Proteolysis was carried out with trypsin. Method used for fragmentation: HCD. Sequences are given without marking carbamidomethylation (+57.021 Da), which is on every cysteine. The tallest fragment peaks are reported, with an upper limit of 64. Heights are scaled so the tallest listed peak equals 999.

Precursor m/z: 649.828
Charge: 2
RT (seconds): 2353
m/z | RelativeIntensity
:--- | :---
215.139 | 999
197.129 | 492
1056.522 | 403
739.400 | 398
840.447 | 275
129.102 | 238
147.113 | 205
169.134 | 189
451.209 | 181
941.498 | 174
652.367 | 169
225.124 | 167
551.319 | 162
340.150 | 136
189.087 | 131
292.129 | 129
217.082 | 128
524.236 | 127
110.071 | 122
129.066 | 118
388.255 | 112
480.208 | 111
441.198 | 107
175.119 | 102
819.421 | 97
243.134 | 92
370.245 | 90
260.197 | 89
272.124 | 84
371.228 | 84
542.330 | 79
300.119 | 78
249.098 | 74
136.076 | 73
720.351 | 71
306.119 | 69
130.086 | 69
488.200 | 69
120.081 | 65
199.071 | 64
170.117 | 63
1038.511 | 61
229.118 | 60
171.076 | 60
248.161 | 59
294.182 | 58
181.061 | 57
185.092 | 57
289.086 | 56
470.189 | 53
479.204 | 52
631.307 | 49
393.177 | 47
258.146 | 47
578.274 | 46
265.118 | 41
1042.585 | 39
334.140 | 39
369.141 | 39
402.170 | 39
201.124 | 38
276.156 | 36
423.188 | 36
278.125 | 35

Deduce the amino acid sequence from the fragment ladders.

The neutral mass calculated from the precursor m/z 649.828 and charge 2+ is 1297.641 Da.

Starting from water plus a proton (19.018), the y series reads from the C-terminus:
y1 147.113: +128.095 = K
y2 260.197: +113.084 = L/I
y3 388.255: +128.058 = Q
y4 551.319: +163.064 = Y
y5 652.367: +101.048 = T
y6 739.400: +87.033 = S
y7 840.447: +101.047 = T
y8 941.498: +101.051 = T
y9 1056.522: +115.024 = D
Mass difference, last y ion to MH+: 242.13 = a gap (could be E + L/I, or K + N, in either order)

Putting the steps together: <gap 242.13>DTTSTYQLK. This is not a full sequence. L = Leu or Ile.

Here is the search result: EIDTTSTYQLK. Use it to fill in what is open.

EI weighs 242.127, for the gap of 242.13.
The peptide's calculated mass is 1297.640 Da.

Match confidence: secure, 99%
Peak annotations: {"a2": 215.139, "y9": 1056.522, "y6": 739.400, "y7": 840.447, "y1-H2O": 129.102, "y1": 147.113, "y8": 941.498, "y5": 652.367, "b2-H2O": 225.124, "y4": 551.319, "b3-H2O": 340.150, "internal TS": 189.087, "internal YQ": 292.129, "internal DT": 217.082, "y3": 388.255, "internal STYQ": 480.208, "b4-H2O": 441.198, "b2": 243.134, "y3-H2O": 370.245, "y2": 260.197, "y3-NH3": 371.228, "imm. Y": 136.076, "y1-NH3": 130.086, "internal DT-H2O": 199.071, "y9-H2O": 1038.511, "internal ID": 229.118, "internal TS-H2O": 171.076, "internal TYQ": 393.177, "internal TY": 265.118, "internal ID-CO": 201.124}